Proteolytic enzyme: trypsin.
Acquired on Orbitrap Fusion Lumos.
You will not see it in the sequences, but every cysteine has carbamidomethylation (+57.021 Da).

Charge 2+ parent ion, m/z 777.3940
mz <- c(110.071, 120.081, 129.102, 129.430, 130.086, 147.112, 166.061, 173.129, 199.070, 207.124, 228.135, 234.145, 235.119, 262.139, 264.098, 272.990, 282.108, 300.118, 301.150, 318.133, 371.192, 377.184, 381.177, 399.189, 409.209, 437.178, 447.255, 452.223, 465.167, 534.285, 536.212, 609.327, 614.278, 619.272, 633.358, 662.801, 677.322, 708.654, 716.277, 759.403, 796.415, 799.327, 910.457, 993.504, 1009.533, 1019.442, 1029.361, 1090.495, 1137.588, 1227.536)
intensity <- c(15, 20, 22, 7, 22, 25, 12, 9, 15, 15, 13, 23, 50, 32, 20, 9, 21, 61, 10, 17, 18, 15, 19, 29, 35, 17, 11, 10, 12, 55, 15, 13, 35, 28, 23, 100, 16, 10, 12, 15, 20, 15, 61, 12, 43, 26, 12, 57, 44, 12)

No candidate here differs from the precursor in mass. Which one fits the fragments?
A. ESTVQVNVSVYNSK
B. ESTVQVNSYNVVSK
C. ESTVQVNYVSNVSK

Final answer: C, ESTVQVNYVSNVSK. Matches (b and y ions) = 7 for A, 7 for B and 10 for C.

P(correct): 0.99
Assigned peaks:
  129.102 y_1-H2O
  130.086 y_1-NH3
  147.112 y_1
  199.070 b_2-H2O
  228.135 VQ internal
  234.145 y_2
  300.118 b_3-H2O
  301.150 VSN internal
  318.133 b_3
  377.184 VNY internal
  399.189 b_4-H2O
  447.255 y_4
  534.285 y_5
  633.358 y_6
  796.415 y_7
  910.457 y_8
  1009.533 y_9
  1090.495 b_10-NH3
  1137.588 y_10